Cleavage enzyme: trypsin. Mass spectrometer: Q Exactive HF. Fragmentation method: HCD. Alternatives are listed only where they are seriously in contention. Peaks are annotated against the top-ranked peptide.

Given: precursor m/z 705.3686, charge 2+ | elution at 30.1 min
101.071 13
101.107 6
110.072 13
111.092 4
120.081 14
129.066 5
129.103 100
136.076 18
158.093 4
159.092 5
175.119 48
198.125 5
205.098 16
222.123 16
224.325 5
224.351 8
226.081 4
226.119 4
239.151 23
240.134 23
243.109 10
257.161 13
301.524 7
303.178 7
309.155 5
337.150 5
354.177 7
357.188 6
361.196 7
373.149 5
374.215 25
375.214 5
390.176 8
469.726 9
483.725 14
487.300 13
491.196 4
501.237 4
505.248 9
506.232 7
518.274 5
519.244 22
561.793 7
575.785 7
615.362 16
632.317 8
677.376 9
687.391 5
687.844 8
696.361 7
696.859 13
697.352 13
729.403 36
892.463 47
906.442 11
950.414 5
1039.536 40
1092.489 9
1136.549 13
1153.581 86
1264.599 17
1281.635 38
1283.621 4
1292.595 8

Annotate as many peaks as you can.
101.071 [imm. Q]; 101.107 [a1]; 120.081 [imm. F]; 136.076 [imm. Y]; 158.093 [y1-17]; 175.119 [y1]; 239.151 [b2-18]; 240.134 [b2-17]; 243.109 [int. QN]; 257.161 [b2]; 303.178 [y2]; 354.177 [b3-17]; 357.188 [y3-17]; 374.215 [y3]; 390.176 [int. QNF]; 487.300 [y4]; 518.274 [b4]; 615.362 [y5]; 696.361 [precursor-18^2+]; 696.859 [precursor-17^2+]; 729.403 [y6]; 892.463 [y7]; 1039.536 [y8]; 1136.549 [y9-17]; 1153.581 [y9]; 1264.599 [y10-17]; 1281.635 [y10]

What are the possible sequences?
- KQNFYNQLAQR (prob. 0.99)